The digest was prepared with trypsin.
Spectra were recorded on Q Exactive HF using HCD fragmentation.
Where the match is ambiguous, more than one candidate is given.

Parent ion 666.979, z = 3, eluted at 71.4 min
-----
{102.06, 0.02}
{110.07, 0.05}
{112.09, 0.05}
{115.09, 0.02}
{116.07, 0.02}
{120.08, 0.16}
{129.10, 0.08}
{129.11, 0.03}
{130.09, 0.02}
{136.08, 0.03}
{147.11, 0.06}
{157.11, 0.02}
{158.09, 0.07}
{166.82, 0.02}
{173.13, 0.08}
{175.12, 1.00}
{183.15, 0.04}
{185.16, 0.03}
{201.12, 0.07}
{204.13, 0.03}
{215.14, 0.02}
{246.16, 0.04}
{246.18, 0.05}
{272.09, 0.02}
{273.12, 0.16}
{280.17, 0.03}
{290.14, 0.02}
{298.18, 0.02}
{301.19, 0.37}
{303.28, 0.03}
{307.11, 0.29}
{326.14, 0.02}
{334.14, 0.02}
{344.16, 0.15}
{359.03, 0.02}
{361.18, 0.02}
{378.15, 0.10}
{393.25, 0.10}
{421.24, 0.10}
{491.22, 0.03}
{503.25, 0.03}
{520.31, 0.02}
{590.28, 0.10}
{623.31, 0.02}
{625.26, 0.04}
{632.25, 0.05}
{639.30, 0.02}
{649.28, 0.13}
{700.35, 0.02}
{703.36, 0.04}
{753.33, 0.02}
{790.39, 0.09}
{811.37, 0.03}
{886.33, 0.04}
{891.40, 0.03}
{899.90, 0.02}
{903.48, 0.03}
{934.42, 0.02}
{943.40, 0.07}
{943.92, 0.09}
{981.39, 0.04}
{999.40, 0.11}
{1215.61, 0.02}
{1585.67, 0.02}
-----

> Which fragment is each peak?
y1 at 147.11, y2 at 204.13, y3 at 301.19, y5 at 503.25, y6 at 590.28, y7 at 703.36, y8 at 790.39, y9 at 903.48, y13 at 1215.61, y18²⁺ at 899.90, b2 at 201.12, b10 at 999.40, y1-H2O at 129.10, y1-NH3 at 130.09, y18-NH3²⁺ at 891.40, y19-H2O²⁺ at 934.42, b10-H2O at 981.39, a2 at 173.13, internal PLS-H2O at 280.17, internal PLS at 298.18, E immonium at 102.06, H immonium at 110.07

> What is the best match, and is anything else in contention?
ISEDSN(deam)HGSAPLSLSSDPGK
Conf.: probable, 90%

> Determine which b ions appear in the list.
b2 and b10.

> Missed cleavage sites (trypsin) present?
No site was missed.